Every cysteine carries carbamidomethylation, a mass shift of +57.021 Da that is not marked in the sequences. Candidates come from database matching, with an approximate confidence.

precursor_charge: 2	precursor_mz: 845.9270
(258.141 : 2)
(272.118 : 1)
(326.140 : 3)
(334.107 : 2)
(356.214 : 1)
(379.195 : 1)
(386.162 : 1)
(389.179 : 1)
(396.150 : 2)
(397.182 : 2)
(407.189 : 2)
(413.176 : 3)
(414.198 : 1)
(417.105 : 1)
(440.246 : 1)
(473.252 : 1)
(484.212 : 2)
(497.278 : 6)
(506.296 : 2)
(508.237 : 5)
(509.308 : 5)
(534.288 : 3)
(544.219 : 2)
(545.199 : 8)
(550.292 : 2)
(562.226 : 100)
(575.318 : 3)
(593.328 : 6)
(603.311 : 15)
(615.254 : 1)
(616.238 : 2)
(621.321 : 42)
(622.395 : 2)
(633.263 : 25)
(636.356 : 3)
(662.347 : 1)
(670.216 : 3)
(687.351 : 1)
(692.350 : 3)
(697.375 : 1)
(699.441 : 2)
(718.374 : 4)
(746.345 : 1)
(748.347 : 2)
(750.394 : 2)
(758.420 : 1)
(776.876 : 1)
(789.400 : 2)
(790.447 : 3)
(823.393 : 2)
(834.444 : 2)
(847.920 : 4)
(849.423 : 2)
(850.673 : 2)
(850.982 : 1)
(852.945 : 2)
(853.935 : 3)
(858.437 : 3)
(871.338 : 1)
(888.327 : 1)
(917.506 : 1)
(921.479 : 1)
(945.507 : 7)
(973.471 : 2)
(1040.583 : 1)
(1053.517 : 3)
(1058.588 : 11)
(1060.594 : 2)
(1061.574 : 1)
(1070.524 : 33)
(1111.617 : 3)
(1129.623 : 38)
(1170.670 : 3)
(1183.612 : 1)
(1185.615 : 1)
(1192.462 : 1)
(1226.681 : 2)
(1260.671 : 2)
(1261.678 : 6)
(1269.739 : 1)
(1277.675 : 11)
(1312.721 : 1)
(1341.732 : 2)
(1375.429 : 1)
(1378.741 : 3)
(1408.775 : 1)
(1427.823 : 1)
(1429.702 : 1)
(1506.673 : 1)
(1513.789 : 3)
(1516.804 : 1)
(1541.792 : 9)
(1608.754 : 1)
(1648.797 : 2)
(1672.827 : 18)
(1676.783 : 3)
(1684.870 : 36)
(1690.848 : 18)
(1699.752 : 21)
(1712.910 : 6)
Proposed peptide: DKYTLPGGLLAPGGNSM
Probability correct: 99%
Modifications: none; Formula: C74H119N19O24S; Calculated monoisotopic mass: 1689.8396 Da; Precursor error: -0.1 ppm; Explained intensity: 63%; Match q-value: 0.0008; Protein's organism: Mus musculus; Observed mass: 1689.839 Da; Termini: one end was not made by the enzyme; Residues whose order the peaks leave open: D1-Y3, G7-L9, G13-S16
Peak assignments:
* 334.11 = y(3)-NH3
* 379.20 = a(3)
* 389.18 = b(3)-H2O
* 407.19 = b(3)
* 413.18 = int. PGGNS
* 473.25 = b(9)++
* 506.30 = int. KYTL
* 508.24 = b(4)
* 509.31 = int. PGGLLA
* 544.22 = y(6)-H2O
* 545.20 = y(6)-NH3
* 562.23 = y(6)
* 593.33 = a(5)
* 603.31 = b(5)-H2O
* 615.25 = y(7)-H2O
* 616.24 = y(7)-NH3
* 621.32 = b(5)
* 633.26 = y(7)
* 662.35 = b(14)-NH3++
* 718.37 = b(6)
* 746.35 = y(8)
* 917.51 = a(9)
* 945.51 = b(9)
* 973.47 = y(11)
* 1040.58 = b(10)-H2O
* 1058.59 = b(10)
* 1070.52 = y(12)
* 1111.62 = b(11)-H2O
* 1129.62 = b(11)
* 1183.61 = y(13)
* 1226.68 = b(12)
* 1429.70 = y(15)-H2O
* 1513.79 = a(16)
* 1541.79 = b(16)
* 1690.85 = precursor

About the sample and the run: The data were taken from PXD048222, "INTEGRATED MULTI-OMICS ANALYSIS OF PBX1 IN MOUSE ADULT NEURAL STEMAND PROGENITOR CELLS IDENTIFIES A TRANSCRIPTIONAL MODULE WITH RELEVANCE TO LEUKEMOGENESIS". Biological source: Mus musculus. The enzyme used for digestion was trypsin. The mass spectrometer was timsTOF Pro 2. Where isotope peaks gave a fragment's charge, it was converted to its singly charged m/z.